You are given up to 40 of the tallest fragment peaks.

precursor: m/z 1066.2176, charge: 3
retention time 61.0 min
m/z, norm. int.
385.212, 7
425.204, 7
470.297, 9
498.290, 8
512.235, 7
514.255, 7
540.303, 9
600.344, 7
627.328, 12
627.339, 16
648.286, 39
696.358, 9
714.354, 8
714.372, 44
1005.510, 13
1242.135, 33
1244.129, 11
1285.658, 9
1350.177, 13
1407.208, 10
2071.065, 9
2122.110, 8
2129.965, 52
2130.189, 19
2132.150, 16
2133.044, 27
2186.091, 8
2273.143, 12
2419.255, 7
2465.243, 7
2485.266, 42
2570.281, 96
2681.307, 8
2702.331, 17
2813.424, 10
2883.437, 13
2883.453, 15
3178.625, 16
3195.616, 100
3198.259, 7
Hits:
1) LAEALESPISDVDGMVIAAHSDTGM[+15.9949]LPLLSK - 55%
2) LAEALESPISDVDGM[+15.9949]VIAAHSDTGMLPLLSK - 35%
Protein match: Malate dehydrogenase (D1631_07460, A0A3M7LBH1); Taxon: Chryseobacterium nematophagum
Peak identities (best match): {"y25": 2570.281, "b7": 714.372, "y24^2": 1242.135, "b6": 627.339, "y28": 2883.453, "y26^2": 1350.177, "y22": 2273.143, "b7-18": 696.358, "a5": 470.297, "y25^2": 1285.658, "y20": 2071.065, "b5": 498.290, "y21-64": 2122.110, "y26-18": 2681.307, "y21": 2186.091, "y24-64": 2419.255, "y24-18": 2465.243, "b4": 385.212}

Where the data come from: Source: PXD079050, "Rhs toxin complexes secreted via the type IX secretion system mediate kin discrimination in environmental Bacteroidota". The sample was prepared from Chryseobacterium nematophagum. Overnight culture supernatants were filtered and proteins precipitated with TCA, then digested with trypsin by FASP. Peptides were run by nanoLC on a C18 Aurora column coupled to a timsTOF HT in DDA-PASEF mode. Protease for the digest: trypsin. The mass spectrometer used for acquisition was timsTOF HT.